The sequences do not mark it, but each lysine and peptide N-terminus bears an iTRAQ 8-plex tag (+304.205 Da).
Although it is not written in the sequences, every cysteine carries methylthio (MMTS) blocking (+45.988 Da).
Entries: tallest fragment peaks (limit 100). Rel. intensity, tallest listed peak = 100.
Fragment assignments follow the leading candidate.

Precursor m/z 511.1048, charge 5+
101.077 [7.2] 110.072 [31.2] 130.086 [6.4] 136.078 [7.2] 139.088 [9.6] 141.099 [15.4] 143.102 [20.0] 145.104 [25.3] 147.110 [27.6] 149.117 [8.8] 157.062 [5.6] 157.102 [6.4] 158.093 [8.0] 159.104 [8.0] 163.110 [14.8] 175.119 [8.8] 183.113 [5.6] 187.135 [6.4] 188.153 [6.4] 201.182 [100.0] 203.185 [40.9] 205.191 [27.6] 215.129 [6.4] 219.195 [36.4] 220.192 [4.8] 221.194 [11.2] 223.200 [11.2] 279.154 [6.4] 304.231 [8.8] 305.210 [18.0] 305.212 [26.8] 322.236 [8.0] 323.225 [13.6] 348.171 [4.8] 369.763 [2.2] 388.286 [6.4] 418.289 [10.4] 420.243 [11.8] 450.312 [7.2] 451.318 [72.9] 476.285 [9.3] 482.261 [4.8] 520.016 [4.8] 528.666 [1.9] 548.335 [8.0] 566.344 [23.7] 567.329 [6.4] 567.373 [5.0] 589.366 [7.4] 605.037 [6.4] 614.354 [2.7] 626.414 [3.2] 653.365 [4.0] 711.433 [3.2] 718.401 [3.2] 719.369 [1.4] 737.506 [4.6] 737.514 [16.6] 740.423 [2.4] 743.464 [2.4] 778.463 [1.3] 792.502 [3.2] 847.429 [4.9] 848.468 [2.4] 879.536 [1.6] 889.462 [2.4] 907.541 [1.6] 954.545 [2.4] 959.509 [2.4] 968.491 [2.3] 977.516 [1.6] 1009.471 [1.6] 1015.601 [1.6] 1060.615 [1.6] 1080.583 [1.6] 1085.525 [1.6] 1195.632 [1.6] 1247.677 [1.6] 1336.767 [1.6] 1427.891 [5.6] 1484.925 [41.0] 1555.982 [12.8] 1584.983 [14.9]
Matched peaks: whole tag 305.212, y1 451.318, b6+++ 528.666, y2-H2O 548.335, y2 566.344, y3 653.365, b1 737.514, y4 740.423, b6++ 792.502, b4 1427.891, b5 1484.925
Peptide: KKEEGVIDSSDK (99%)
PTMs: only the fixed ones | Elemental formula: C83[13C]28H191N27[15N]4O35 | Theoretical neutral mass: 2550.4940 Da | Intensity explained: 23% | Bonds covered: 8 of 11 | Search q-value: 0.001 | Protein: Eukaryotic translation initiation factor 5 (EIF5, P55010) | Location: 250-261 | Neutral mass: 2550.488 Da | Residues whose order the peaks leave open: K2-E4, I7-D8

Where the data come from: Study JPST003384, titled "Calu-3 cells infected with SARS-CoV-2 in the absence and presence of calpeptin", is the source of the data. The material is from Homo sapiens. Experimental condition: strain: Calu-3; material: cells. The protease here was trypsin. Instrument = TripleTOF 5600.